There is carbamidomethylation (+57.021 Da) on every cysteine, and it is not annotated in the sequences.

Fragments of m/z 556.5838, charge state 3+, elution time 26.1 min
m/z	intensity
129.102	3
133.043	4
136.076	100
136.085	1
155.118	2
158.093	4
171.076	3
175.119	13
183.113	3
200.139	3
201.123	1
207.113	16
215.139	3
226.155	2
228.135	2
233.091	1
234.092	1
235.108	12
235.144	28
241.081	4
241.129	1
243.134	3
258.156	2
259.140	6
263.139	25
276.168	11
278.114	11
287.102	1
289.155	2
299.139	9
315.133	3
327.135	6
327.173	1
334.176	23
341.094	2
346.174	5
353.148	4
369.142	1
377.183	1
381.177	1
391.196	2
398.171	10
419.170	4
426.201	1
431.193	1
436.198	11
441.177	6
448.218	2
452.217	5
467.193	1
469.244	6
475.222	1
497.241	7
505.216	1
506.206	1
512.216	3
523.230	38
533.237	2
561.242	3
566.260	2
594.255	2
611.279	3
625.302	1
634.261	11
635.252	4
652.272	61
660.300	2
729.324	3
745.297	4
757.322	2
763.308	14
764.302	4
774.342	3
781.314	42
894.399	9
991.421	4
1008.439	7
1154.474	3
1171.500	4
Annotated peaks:
133.043  imm C(cam)
136.076  imm Y
158.093  y1-NH3
175.119  y1
200.139  internal NL-CO
207.113  internal YA-CO
215.139  internal LE-CO
228.135  internal NL
235.108  internal YA
235.144  a2
243.134  internal LE
258.156  y2-H2O
259.140  y2-NH3
263.139  b2
276.168  y2
278.114  internal YN
299.139  internal YY-CO
327.135  internal YY
334.176  b3
391.196  internal YNL
398.171  internal YAY
419.170  y3-NH3
436.198  y3
441.177  internal YYN
469.244  a4
497.241  b4
505.216  y4-H2O
506.206  y4-NH3
512.216  internal AYYN
523.230  y4
634.261  y5-H2O
635.252  y5-NH3
652.272  y5
660.300  b5
757.322  b6-NH3
763.308  y6-H2O
774.342  b6
781.314  y6
894.399  y7
991.421  y8-NH3
1008.439  y8
1154.474  y9-NH3
1171.500  y9
Candidates, best first:
#1 VYAYYNLEESCTR	99%
Mods: only the fixed ones
Chemical formula: C73H106N18O25S
Mass error: -0.1 ppm
Intensity explained: 87%
Bonds covered: 11 of 12
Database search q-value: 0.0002
Protein: Complement C3 (C3, P01024)
Organism: Homo sapiens

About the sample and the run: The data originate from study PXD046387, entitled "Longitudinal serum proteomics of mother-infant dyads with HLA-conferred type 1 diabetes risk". The sample originates from Homo sapiens. Conditions of this sample: material: serum; clinical group: HLA-conferred type 1 diabetes risk. Digested with trypsin. The fragmentation method was HCD, and the measurements were made on Q Exactive HF.